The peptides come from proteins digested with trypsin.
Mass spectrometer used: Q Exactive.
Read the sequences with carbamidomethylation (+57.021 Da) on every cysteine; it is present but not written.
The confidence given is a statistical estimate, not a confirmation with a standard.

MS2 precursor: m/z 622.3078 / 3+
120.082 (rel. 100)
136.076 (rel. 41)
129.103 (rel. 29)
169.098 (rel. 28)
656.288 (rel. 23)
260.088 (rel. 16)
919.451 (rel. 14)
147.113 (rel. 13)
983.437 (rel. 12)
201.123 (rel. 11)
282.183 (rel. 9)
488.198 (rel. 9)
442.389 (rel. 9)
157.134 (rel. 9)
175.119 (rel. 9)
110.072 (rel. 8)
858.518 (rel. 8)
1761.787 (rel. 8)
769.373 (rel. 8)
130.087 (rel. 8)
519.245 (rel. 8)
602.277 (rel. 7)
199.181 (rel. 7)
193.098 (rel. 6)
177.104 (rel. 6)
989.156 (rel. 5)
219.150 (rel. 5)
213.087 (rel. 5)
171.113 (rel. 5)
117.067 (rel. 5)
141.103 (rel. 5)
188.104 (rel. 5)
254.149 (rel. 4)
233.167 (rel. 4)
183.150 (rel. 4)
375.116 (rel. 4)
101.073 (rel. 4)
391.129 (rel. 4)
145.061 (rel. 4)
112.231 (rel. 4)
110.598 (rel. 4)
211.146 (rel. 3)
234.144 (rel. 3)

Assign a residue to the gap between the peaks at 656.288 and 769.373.
Difference 113.085, in line with leucine or isoleucine (L/I) (residue mass 113.084).

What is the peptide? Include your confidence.
SGDLDPAIIGFIM(ox)NEEK (0.99)

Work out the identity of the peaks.
147.113 y1, 519.245 y4, 145.061 b2, 260.088 b3, 488.198 b5, 656.288 b7, 769.373 b8, 129.103 y1-18, 130.087 y1-17, 602.277 y5-64, 919.451 y8-64, 117.067 a2, 141.103 internal-PA-28, 169.098 internal-PA, 171.113 internal-IG, 213.087 internal-DP, 282.183 internal-PAI, 391.129 internal-M(ox)NE, 120.082 imm F

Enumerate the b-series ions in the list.
b2, b3, b5, b7 and b8.

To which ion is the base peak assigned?
m/z 120.082, ion imm F, the immonium ion of phenylalanine.

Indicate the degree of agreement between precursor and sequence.
Compared with the calculated m/z (622.3048), the error amounts to +4.9 ppm.